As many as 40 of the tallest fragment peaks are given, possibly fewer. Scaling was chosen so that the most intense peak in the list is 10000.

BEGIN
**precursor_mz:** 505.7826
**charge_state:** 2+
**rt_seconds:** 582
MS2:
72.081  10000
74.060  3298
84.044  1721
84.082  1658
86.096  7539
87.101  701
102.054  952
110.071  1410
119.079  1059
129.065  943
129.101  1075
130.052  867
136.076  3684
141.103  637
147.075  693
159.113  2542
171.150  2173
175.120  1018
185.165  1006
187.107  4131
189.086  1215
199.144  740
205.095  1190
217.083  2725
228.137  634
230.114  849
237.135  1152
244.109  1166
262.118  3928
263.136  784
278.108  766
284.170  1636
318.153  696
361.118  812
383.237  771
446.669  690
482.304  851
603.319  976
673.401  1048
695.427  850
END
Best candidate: TDVNVVVHK
Confidence: 70%
Other candidates: anything else [30%]
Explained peaks:
284.170: y2
383.237: y3
482.304: y4
695.427: y6
217.083: b2
129.101: y1-H2O
74.060: a1
189.086: a2
72.081: imm. V
84.082: imm. K-NH3
110.071: imm. H

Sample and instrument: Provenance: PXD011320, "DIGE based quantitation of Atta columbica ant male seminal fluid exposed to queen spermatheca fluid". Digest: trypsin. Data acquired on 6550 iFunnel Q-TOF LC/MS.